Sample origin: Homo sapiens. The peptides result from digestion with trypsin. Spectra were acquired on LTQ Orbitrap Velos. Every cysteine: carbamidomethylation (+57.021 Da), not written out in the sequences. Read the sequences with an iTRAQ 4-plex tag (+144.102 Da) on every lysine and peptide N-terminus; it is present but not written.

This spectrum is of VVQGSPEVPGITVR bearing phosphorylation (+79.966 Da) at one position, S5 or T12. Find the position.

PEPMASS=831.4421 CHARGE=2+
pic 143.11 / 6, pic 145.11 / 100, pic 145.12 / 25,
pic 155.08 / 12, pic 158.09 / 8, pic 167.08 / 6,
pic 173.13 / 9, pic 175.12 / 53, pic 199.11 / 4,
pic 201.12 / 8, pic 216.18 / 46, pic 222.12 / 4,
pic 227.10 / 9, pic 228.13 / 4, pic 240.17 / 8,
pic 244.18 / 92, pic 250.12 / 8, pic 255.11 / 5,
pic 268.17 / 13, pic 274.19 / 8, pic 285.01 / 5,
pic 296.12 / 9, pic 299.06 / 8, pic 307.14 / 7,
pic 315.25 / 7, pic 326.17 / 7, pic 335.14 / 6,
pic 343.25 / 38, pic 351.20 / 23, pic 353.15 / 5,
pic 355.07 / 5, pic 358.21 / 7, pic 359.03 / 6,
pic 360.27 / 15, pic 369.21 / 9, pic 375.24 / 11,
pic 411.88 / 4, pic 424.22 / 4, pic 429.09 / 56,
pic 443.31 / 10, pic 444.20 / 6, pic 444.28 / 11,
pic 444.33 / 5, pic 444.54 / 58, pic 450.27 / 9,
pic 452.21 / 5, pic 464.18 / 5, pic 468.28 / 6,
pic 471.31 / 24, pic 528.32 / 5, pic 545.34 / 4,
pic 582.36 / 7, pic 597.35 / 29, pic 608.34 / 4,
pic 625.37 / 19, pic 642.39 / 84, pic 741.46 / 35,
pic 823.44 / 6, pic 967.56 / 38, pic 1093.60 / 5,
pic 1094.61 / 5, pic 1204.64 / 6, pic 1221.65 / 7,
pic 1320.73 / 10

A fit to y6 at 642.39, y7 at 741.46 and y9 at 967.56 is obtained with S5 and not with T12. The site is S5: VVQGS(ph)PEVPGITVR.

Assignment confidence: almost certain
Identified fragments: [(175.12, "y1"), (274.19, "y2"), (375.24, "y3"), (545.34, "y5"), (642.39, "y6"), (741.46, "y7"), (967.56, "y9"), (244.18, "b1"), (343.25, "b2"), (471.31, "b3"), (528.32, "b4"), (158.09, "y1-NH3"), (358.21, "y3-NH3"), (625.37, "y6-NH3"), (1093.60, "y11-H3PO4"), (1221.65, "y12-H3PO4"), (1320.73, "y13-H3PO4"), (597.35, "b5-H3PO4"), (823.44, "b7-H3PO4"), (216.18, "a1"), (315.25, "a2"), (443.31, "a3"), (155.08, "internal-PG"), (173.13, "internal-TV-CO"), (199.11, "internal-PE-CO"), (201.12, "internal-TV"), (227.10, "internal-PE"), (228.13, "internal-VQ"), (268.17, "internal-PGI"), (326.17, "internal-PEV"), (369.21, "internal-PGIT"), (468.28, "internal-PGITV"), (145.11, "cleaved tag"), (1094.61, "y11-H3PO4 iso1")]